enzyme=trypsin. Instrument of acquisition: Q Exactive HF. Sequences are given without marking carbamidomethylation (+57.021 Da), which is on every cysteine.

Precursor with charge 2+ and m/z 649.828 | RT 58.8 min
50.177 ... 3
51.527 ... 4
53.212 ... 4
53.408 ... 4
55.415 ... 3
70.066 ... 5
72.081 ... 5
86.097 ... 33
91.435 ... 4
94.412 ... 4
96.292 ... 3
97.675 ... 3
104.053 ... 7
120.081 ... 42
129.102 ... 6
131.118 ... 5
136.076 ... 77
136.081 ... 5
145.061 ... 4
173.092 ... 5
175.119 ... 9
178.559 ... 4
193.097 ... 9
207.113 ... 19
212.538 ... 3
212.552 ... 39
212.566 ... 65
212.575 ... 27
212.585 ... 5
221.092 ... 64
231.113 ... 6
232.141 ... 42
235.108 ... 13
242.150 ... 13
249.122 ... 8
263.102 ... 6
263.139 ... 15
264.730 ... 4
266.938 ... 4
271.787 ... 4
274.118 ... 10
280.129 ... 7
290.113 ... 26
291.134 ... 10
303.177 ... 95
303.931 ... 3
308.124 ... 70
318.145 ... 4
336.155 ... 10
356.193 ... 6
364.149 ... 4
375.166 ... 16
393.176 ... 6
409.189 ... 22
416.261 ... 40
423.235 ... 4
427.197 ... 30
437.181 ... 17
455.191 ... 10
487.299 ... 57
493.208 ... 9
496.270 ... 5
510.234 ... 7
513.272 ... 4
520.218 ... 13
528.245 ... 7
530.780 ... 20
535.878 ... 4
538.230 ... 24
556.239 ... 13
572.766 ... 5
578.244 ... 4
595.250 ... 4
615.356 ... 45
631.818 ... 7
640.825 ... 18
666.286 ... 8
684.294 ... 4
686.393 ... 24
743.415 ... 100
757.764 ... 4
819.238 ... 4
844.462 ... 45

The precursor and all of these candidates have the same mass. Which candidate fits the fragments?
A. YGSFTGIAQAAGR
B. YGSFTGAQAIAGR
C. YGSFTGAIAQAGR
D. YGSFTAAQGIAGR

Option B, YGSFTGAQAIAGR. The b and y ions that match come to 11 for A, 15 for B, 13 for C and 11 for D.

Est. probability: 99%
Peak assignments: 86.097: immonium L/I | 120.081: immonium F | 136.076: immonium Y | 145.061: internal-GS | 175.119: y1+ | 193.097: a2+ | 207.113: internal-SF-CO | 221.092: b2+ | 231.113: internal-FT-H2O | 232.141: y2+ | 235.108: internal-SF | 242.150: internal-IAG | 249.122: internal-FT | 280.129: a3+ | 290.113: b3-H2O+ | 303.177: y3+ | 308.124: b3+ | 318.145: internal-SFT-H2O | 336.155: internal-SFT | 393.176: internal-GSFT | 416.261: y4+ | 427.197: a4+ | 437.181: b4-H2O+ | 455.191: b4+ | 487.299: y5+ | 496.270: y10++ | 528.245: a5+ | 530.780: y11-H2O++ | 538.230: b5-H2O+ | 556.239: b5+ | 595.250: b6-H2O+ | 615.356: y6+ | 640.825: p-H2O++ | 666.286: b7-H2O+ | 684.294: b7+ | 686.393: y7+ | 743.415: y8+ | 844.462: y9+